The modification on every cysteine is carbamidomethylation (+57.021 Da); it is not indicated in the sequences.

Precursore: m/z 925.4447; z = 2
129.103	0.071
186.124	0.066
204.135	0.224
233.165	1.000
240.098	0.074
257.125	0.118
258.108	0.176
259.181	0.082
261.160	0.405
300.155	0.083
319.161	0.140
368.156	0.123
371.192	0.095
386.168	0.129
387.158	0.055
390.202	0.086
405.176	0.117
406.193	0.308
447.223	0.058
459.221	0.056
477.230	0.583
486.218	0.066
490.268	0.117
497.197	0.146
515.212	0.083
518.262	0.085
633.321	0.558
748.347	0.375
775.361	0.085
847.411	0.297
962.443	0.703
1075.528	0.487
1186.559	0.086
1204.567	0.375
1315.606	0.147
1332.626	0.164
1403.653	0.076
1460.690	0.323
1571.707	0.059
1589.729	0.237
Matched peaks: {"204.135": "y2 +GK", "319.161": "y3 +D", "406.193": "y4 +S", "477.230": "y5 +A", "633.321": "y7 +GV", "748.347": "y8 +D", "847.411": "y9 +V", "962.443": "y10 +D", "1075.528": "y11 +I", "1204.567": "y12 +E", "1332.626": "y13 +Q", "1403.653": "y14 +A", "1460.690": "y15 +G", "1589.729": "y16 +E", "261.160": "b2 +FI", "390.202": "b3 +E", "447.223": "b4 +G", "518.262": "b5 +A", "775.361": "b7 +QE", "129.103": "y1-H2O", "186.124": "y2-H2O", "459.221": "y5-H2O", "1186.559": "y12-H2O", "1315.606": "y13-NH3", "1571.707": "y16-H2O", "233.165": "a2", "490.268": "a5", "240.098": "internal QE-H2O", "257.125": "internal GAQ", "258.108": "internal QE", "300.155": "internal IEG", "371.192": "internal QEI", "386.168": "internal EGAQ", "486.218": "internal QEID"}
Possible identities: {"FIEGAQEIDVDGVASDGK": "99%"}
Formula: C79H124N20O31; Monoisotopic mass: 1848.8741 Da; Observed mass: 1848.875 Da; Stretches of unproven order: F1-I2, G12-V13, G17-K18

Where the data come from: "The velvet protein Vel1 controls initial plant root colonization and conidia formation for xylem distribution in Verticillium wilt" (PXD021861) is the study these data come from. Source organism: Verticillium dahliae JR2. Protein digestion was performed with trypsin. Source instrument: Q Exactive HF. Processing: isotope clusters collapsed and converted to charge 1; other peaks left as measured.